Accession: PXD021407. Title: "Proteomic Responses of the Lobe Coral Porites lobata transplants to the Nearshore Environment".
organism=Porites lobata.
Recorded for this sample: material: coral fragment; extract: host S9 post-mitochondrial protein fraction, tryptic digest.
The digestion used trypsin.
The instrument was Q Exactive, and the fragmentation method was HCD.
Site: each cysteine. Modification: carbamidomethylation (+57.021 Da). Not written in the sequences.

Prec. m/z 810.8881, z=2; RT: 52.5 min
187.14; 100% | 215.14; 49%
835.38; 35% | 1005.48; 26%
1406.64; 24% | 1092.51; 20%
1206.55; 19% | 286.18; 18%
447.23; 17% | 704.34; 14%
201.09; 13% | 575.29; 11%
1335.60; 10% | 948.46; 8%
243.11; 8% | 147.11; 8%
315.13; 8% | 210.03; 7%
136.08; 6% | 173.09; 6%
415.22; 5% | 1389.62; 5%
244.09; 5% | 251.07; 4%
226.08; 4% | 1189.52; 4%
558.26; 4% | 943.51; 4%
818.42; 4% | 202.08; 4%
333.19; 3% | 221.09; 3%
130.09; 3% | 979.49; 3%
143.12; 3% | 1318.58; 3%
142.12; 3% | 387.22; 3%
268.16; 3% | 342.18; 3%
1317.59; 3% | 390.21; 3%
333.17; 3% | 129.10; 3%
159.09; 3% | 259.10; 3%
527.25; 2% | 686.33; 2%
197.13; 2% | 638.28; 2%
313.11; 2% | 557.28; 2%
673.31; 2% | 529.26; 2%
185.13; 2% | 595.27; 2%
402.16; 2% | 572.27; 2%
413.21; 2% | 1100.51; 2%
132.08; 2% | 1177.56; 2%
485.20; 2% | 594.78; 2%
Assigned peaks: y1 +K at 147.11 | y2 +W at 333.19 | y3 +G at 390.21 | y4 +G at 447.23 | y5 +Q at 575.29 | y6 +E at 704.34 | y7 +M at 835.38 | y8 +I at 948.46 | y9 +G at 1005.48 | y10 +S at 1092.51 | y11 +N at 1206.55 | y12 +E at 1335.60 | y13 +A at 1406.64 | b2 +TI at 215.14 | b3 +A at 286.18 | b4 +E at 415.22 | b5 +N at 529.26 | b7 +SG at 673.31 | y1-18 at 129.10 | y1-17 at 130.09 | y5-17 at 558.26 | y6-18 at 686.33 | y11-17 at 1189.52 | y11-18^2+ at 594.78 | y11-17^2+ at 595.27 | y12-18 at 1317.59 | y12-17 at 1318.58 | y13-17 at 1389.62 | b2-18 at 197.13 | b3-18 at 268.16 | a2 at 187.14 | a4 at 387.22 | internal AE-28 at 173.09 | internal IA at 185.13 | internal AE at 201.09 | internal NS at 202.08 | internal EN-18 at 226.08 | internal QGG at 243.11 | internal EN at 244.09 | internal NSG at 259.10 | internal AEN at 315.13 | internal AENS at 402.16 | immonium W at 159.09
Possible peptides:
* TIAENSGIMEQGGWK (prob. 0.99)
Elemental formula: C69H109N19O24S
Calculated monoisotopic mass: 1619.7614 Da
Precursor mass error: +0.2 ppm
Share of listed intensity explained: 88%
Protein match: Uncharacterized protein (PLOB_00022093, A0ABN8NPR3)
Location: 127-141
Species: Porites lobata
Precursor neutral mass: 1619.762 Da
Order taken from the database: T1-I2